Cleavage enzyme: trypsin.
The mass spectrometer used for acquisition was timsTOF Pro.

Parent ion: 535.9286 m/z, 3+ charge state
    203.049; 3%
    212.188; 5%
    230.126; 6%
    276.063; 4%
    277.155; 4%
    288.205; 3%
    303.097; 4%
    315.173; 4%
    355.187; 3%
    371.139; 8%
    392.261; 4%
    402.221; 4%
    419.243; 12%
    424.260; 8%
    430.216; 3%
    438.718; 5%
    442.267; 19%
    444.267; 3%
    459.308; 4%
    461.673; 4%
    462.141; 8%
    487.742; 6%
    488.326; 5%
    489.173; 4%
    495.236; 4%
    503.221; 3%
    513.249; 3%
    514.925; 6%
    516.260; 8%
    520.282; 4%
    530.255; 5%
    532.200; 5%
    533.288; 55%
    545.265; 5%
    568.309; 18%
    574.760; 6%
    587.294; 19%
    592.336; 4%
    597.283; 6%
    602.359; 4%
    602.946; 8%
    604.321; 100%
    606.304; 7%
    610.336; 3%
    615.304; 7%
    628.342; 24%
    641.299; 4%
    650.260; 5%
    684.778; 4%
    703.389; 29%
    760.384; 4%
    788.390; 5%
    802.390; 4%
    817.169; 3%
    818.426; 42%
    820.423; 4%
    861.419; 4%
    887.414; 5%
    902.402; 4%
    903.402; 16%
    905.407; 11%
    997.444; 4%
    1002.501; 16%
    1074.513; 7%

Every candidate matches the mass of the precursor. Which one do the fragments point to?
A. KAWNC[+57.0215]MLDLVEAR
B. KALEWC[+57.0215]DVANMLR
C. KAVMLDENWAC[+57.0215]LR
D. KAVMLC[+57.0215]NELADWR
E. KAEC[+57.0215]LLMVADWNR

(B)
Matched b and y fragment ions: 0 for A, 10 for B, 1 for C, 0 for D and 1 for E.

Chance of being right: 90%
What each peak is: 276.06 is internal-C[+57.0215]D | 288.21 is y2 | 402.22 is y3-NH3 | 419.24 is y3 | 424.26 is b4-H2O | 442.27 is b4 | 462.14 is internal-WC[+57.0215]D | 516.26 is y4-NH3 | 530.26 is parent-NH3^3 | 533.29 is y4 | 587.29 is y5-NH3 | 604.32 is y5 | 610.34 is b5-H2O | 628.34 is b5 | 703.39 is y6 | 760.38 is a6 | 788.39 is b6 | 818.43 is y7 | 903.40 is b7